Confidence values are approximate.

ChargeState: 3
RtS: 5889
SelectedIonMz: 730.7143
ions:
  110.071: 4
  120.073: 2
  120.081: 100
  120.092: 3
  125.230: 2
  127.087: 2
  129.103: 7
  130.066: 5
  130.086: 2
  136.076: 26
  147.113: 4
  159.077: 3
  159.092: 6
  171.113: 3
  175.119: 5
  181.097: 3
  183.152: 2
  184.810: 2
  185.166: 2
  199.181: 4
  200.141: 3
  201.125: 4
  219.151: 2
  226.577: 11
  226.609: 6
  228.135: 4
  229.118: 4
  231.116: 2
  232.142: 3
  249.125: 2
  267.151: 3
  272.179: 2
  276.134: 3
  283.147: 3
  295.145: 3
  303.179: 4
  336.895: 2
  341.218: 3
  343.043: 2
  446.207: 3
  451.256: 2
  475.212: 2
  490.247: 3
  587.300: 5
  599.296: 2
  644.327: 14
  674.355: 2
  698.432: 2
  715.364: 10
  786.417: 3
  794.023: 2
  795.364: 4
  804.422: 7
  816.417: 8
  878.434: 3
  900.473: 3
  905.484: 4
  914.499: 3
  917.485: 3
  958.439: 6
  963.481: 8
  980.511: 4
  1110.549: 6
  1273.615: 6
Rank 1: TGFSAINLIYFFTAGPDEVK [0.99]
Chemical formula: C104H152N22O30
Calculated monoisotopic mass: 2189.1045 Da
Mass error: +7.6 ppm
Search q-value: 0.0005
From protein: Obg-like ATPase 1 (YchF1, Q9SA73)
Protein's organism: Arabidopsis thaliana
Residues whose order the peaks leave open: T1-G2, F3-L8, D17-V19
Fragment annotation:
120.081: imm F
129.103: y1-H2O
130.086: y1-NH3
136.076: imm Y
147.113: y1
159.077: b2
200.141: int(IN-CO)
201.125: int(EV-CO)
228.135: int(IN)
229.118: int(EV)
249.125: int(FT)
267.151: int(FF-CO)
295.145: int(FF)
341.218: int(INL)
446.207: b5-H2O
490.247: y4
587.300: y5
644.327: y6
715.364: y7
786.417: b8-H2O
804.422: b8
816.417: y8
963.481: y9
1110.549: y10
1273.615: y11

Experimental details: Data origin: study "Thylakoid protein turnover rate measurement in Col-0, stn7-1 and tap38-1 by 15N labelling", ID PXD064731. Taxon: Arabidopsis thaliana. Sample conditions: strain: Col-0; genotype: wild type; treatment: 15N metabolic labelling. Proteins were subjected to digestion with trypsin. Instrument used: Orbitrap Exploris 240. Fragmentation used: HCD.